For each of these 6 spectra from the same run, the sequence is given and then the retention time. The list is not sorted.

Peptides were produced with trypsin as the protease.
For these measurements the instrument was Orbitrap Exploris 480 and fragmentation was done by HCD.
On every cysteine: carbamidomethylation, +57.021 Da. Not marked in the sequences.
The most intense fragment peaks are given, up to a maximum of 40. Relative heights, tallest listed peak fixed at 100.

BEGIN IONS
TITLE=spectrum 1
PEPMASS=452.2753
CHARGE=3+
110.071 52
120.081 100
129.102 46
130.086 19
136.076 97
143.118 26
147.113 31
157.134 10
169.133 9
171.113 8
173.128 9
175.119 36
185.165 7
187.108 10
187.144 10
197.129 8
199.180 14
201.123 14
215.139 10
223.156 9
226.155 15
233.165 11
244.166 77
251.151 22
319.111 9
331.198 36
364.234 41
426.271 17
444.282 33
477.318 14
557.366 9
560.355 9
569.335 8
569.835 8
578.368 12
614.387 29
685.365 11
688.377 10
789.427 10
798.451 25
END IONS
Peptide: LIHITYGILSPK
Estimated confidence: 0.99
Explained peaks:
110.071: imm(H)
129.102: y(1)-H2O
130.086: y(1)-NH3
136.076: imm(Y)
143.118: GI-CO internal
147.113: y(1)
171.113: GI internal
173.128: LS-CO internal
187.144: IT-CO internal
197.129: IT-H2O internal
199.180: a(2)
201.123: LS internal
215.139: IT internal
223.156: IH-CO internal
226.155: y(2)-H2O
244.166: y(2)
251.151: IH internal
331.198: y(3)
364.234: b(3)
426.271: y(4)-H2O
444.282: y(4)
477.318: b(4)
557.366: y(5)
560.355: b(5)-H2O
578.368: b(5)
614.387: y(6)
798.451: b(7)
Elution time: 60.8 minutes

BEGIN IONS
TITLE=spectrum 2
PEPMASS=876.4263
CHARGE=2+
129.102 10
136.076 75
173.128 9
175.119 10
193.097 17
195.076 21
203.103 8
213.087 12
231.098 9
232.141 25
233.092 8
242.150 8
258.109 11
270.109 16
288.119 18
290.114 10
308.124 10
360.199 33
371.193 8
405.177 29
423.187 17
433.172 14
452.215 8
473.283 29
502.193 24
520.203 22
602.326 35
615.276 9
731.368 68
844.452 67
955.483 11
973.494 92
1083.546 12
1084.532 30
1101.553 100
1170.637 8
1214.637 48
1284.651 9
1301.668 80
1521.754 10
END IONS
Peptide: ETGYSLQEIEEIQGR
Estimated confidence: 0.99
Explained peaks:
136.076: imm(Y)
175.119: y(1)
203.103: a(2)
213.087: b(2)-H2O
231.098: b(2)
232.141: y(2)
242.150: LQ internal
258.109: QE internal
270.109: b(3)-H2O
288.119: b(3)
290.114: GYS-H2O internal
308.124: GYS internal
360.199: y(3)
371.193: LQE internal
433.172: b(4)-H2O
473.283: y(4)
520.203: b(5)-H2O
602.326: y(5)
731.368: y(6)
844.452: y(7)
955.483: y(8)-H2O
973.494: y(8)
1083.546: y(9)-H2O
1084.532: y(9)-NH3
1101.553: y(9)
1214.637: y(10)
1284.651: y(11)-NH3
1301.668: y(11)
1521.754: y(13)
Elution time: 60.4 minutes

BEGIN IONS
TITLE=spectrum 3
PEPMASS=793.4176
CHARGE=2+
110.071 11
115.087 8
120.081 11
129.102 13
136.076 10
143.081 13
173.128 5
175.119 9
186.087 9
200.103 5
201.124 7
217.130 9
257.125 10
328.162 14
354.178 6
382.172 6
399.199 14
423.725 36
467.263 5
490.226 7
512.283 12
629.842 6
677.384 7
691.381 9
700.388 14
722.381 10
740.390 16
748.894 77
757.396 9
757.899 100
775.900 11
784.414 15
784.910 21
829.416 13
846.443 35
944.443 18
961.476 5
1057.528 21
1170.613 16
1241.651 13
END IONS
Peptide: AAGQALLDSLRREDA
Estimated confidence: 0.99
Explained peaks:
115.087: a(2)
143.081: b(2)
173.128: SL-CO internal
186.087: GQ internal
200.103: b(3)
201.124: SL internal
257.125: AGQ internal
328.162: b(4)
382.172: b(5)-NH3
399.199: b(5)
423.725: y(7) 2+
490.226: y(4)
512.283: b(6)
629.842: y(11) 2+
691.381: b(13) 2+
722.381: y(13) 2+
740.390: b(8)
748.894: b(14) 2+
757.899: y(14) 2+
784.414: precursor-H2O 2+
784.910: precursor-NH3 2+
829.416: y(7)-NH3
846.443: y(7)
944.443: y(8)-NH3
961.476: y(8)
1057.528: y(9)-NH3
1170.613: y(10)-NH3
1241.651: y(11)-NH3
Elution time: 57.4 minutes

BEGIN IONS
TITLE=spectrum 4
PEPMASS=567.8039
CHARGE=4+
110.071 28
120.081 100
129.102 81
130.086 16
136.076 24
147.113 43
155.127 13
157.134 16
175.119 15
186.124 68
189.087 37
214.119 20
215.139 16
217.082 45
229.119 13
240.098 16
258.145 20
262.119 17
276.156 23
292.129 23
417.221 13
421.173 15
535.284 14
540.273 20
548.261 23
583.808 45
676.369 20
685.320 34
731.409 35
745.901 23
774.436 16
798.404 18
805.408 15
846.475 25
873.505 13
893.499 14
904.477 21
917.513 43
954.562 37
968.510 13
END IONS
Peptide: KVQVEFVSANPTGLLHMGNAR
Estimated confidence: 0.99
Explained peaks:
110.071: imm(H)
120.081: imm(F)
175.119: y(1)
258.145: VSA internal
417.221: y(4)
535.284: y(10) 2+
548.261: y(5)
583.808: y(11) 2+
685.320: y(6)
731.409: b(6)
798.404: y(7)
917.513: b(8)
968.510: y(9)
Elution time: 61.1 minutes

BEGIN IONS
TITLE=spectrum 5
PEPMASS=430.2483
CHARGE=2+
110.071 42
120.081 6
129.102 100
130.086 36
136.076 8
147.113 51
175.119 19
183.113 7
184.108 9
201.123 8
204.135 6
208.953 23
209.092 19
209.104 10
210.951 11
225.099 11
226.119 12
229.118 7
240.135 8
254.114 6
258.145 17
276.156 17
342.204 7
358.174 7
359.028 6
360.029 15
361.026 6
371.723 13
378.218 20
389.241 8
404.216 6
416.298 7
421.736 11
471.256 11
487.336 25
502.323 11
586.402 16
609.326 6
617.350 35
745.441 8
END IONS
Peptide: KNDILEK
Estimated confidence: 0.98
Explained peaks:
129.102: y(1)-H2O
130.086: y(1)-NH3
147.113: y(1)
226.119: b(2)-NH3
258.145: y(2)-H2O
276.156: y(2)
342.204: DIL internal
358.174: b(3)
389.241: y(3)
421.736: precursor-NH3 2+
471.256: b(4)
502.323: y(4)
617.350: y(5)
Elution time: 31.8 minutes

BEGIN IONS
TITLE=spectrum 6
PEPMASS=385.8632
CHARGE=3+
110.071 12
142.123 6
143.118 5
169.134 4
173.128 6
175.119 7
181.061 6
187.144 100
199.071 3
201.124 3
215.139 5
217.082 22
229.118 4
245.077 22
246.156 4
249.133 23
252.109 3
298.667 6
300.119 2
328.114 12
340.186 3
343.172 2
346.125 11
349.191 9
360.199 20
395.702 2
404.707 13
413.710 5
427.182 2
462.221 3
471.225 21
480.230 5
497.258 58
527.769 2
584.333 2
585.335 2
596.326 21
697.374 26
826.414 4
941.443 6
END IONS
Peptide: TIDETVHNAR
Estimated confidence: 0.99
Explained peaks:
110.071: imm(H)
173.128: TV-CO internal
175.119: y(1)
187.144: a(2)
201.124: TV internal
215.139: b(2)
217.082: DE-CO internal
229.118: ID internal
245.077: DE internal
246.156: y(2)
249.133: y(4) 2+
252.109: HN internal
298.667: y(5) 2+
328.114: DET-H2O internal
340.186: y(6)-H2O 2+
343.172: y(3)-NH3
346.125: DET internal
349.191: y(6) 2+
360.199: y(3)
404.707: y(7)-H2O 2+
413.710: y(7) 2+
462.221: y(8)-H2O 2+
471.225: y(8) 2+
480.230: y(4)-NH3
497.258: y(4)
527.769: y(9) 2+
596.326: y(5)
697.374: y(6)
826.414: y(7)
941.443: y(8)
Elution time: 34.4 minutes